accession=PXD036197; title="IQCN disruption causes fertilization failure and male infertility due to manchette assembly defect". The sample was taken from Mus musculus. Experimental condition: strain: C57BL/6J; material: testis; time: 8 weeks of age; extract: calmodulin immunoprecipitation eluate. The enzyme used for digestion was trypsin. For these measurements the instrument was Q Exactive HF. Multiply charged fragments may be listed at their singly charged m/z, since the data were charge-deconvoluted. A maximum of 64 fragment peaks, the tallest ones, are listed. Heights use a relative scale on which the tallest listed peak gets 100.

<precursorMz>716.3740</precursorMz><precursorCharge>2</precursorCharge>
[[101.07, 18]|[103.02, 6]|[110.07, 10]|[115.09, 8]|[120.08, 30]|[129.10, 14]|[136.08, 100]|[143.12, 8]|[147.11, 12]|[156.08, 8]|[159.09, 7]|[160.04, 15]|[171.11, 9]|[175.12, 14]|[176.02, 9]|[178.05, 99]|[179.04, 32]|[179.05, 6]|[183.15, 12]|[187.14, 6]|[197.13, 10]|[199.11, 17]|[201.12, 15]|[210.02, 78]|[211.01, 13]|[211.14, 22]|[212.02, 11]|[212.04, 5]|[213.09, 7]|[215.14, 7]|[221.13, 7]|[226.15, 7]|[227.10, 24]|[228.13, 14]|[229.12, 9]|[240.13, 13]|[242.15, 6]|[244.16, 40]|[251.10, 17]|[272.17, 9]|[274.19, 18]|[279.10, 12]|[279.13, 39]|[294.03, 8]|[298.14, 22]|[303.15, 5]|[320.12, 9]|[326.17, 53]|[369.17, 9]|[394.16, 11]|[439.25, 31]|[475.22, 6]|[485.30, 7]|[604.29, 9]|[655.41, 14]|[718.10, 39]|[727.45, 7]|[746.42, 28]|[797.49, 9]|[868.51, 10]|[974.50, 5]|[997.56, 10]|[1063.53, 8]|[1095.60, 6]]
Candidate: SSYPEAAAGIGALPK
Certainty: 0.90
Mods: none
Elemental formula: C64H102N16O21
Calculated monoisotopic mass: 1430.7405 Da
Error: -5.0 ppm
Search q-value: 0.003
Species: Mus musculus
Measured neutral mass: 1430.733 Da
Fragment matches:
[[101.07, 18] <unknown>|[103.02, 6] <unknown>|[110.07, 10] <unknown>|[115.09, 8] <unknown>|[120.08, 30] <unknown>|[129.10, 14] <y1-H2O>|[136.08, 100] <imm Y>|[143.12, 8] <unknown>|[147.11, 12] <y1>|[156.08, 8] <unknown>|[159.09, 7] <unknown>|[160.04, 15] <unknown>|[171.11, 9] <unknown>|[175.12, 14] <unknown>|[176.02, 9] <unknown>|[178.05, 99] <unknown>|[179.04, 32] <unknown>|[179.05, 6] <unknown>|[183.15, 12] <unknown>|[187.14, 6] <unknown>|[197.13, 10] <unknown>|[199.11, 17] <unknown>|[201.12, 15] <unknown>|[210.02, 78] <unknown>|[211.01, 13] <unknown>|[211.14, 22] <unknown>|[212.02, 11] <unknown>|[212.04, 5] <unknown>|[213.09, 7] <unknown>|[215.14, 7] <unknown>|[221.13, 7] <unknown>|[226.15, 7] <y2-H2O>|[227.10, 24] <unknown>|[228.13, 14] <unknown>|[229.12, 9] <unknown>|[240.13, 13] <unknown>|[242.15, 6] <unknown>|[244.16, 40] <y2>|[251.10, 17] <unknown>|[272.17, 9] <unknown>|[274.19, 18] <unknown>|[279.10, 12] <unknown>|[279.13, 39] <unknown>|[294.03, 8] <unknown>|[298.14, 22] <unknown>|[303.15, 5] <unknown>|[320.12, 9] <b3-H2O>|[326.17, 53] <unknown>|[369.17, 9] <unknown>|[394.16, 11] <unknown>|[439.25, 31] <unknown>|[475.22, 6] <unknown>|[485.30, 7] <y5>|[604.29, 9] <unknown>|[655.41, 14] <y7>|[718.10, 39] <unknown>|[727.45, 7] <unknown>|[746.42, 28] <unknown>|[797.49, 9] <y9>|[868.51, 10] <y10>|[974.50, 5] <unknown>|[997.56, 10] <y11>|[1063.53, 8] <unknown>|[1095.60, 6] <unknown>]